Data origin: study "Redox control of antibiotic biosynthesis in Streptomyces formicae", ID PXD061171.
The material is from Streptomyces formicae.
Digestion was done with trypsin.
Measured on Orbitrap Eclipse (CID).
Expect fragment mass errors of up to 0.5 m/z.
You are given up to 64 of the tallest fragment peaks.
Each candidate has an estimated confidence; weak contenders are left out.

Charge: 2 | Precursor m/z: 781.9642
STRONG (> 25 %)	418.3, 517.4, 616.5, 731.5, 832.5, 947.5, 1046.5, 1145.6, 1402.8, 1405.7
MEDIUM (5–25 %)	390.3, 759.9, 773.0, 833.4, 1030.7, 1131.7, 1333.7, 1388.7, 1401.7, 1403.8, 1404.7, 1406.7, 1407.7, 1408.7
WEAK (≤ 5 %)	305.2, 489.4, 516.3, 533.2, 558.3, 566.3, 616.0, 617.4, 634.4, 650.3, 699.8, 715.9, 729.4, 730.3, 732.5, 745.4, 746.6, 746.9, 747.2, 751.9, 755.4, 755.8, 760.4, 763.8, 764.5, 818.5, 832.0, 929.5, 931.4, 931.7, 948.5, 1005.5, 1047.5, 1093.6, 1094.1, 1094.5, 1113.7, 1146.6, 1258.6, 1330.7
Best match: (+304.21)-LVVDSLVTWAR - almost certain, 99%
Chemical formula: C66[13C]7H120N16[15N]2O19
Precursor mass error: -0.9 ppm
Matched intensity: 66%
Backbone bonds with an ion: 9 of 10
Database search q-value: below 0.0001
Protein match: Neopullulanase / Maltodextrin glucosidase (KY5_2221c, A0A291Q692)
Position in protein: 491-501
Measured neutral mass: 1561.914 Da
Annotation: 390.3: a1+ | 418.3: b1+ | 489.4: a2+ | 516.3: y4-NH3+ | 517.4: b2+ | 533.2: y4+ | 616.5: b3+ | 617.4: b3+ iso1 | 731.5: b4+ | 732.5: b4+ iso1 | 745.4: y6+ | 773.0: p-H2O++ | 818.5: b5+ | 832.5: y7+ | 833.4: y7+ iso1 | 929.5: y8-H2O+ | 931.7: b6+ | 947.5: y8+ | 948.5: y8+ iso1 | 1030.7: b7+ | 1046.5: y9+ | 1047.5: y9+ iso1 | 1113.7: b8-H2O+ | 1131.7: b8+ | 1145.6: y10+ | 1146.6: y10+ iso1 | 1388.7: b10+